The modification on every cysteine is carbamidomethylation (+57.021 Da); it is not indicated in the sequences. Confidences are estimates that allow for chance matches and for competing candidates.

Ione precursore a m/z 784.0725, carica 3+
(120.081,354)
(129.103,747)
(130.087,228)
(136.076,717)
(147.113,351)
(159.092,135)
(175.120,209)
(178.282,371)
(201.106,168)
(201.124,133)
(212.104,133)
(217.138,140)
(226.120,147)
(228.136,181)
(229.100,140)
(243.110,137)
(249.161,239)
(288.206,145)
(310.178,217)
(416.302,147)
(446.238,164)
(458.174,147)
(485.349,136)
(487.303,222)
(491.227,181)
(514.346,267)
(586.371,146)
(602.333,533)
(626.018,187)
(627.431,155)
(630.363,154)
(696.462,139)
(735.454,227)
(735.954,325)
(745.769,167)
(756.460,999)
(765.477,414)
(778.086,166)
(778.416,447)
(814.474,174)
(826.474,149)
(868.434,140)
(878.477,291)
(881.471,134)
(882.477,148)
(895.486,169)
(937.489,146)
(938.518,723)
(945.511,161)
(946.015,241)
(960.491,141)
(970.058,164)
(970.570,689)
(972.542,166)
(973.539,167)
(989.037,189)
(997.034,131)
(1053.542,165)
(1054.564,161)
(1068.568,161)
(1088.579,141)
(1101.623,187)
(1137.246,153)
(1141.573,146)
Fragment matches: y1-H2O (129.103) | y1-NH3 (130.087) | y1 (147.113) | immonium W (159.092) | b2 (243.110) | b4-NH3 (458.174) | y5 (630.363) | y15-NH3++ (881.471) | y16++ (938.518) | y17++ (989.037) | y18++ (1054.564)
Sequence: QNMTPQGLQIMVEHLSPWIK, strong, 90%
Mods: none; Matched intensity: 20%; Residues the ladder does not order: Q1-N2, P5-L15, S16-I19

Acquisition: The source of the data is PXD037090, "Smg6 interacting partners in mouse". Sample from Mus musculus. The sample: material: chromatoid body from testis; genotype: control (Smg6 floxed, Ngn3-Cre negative); extract: DDX4 immunoprecipitation (chromatoid body isolation). enzyme=trypsin. How were the spectra acquired? On LTQ Orbitrap Elite, using HCD.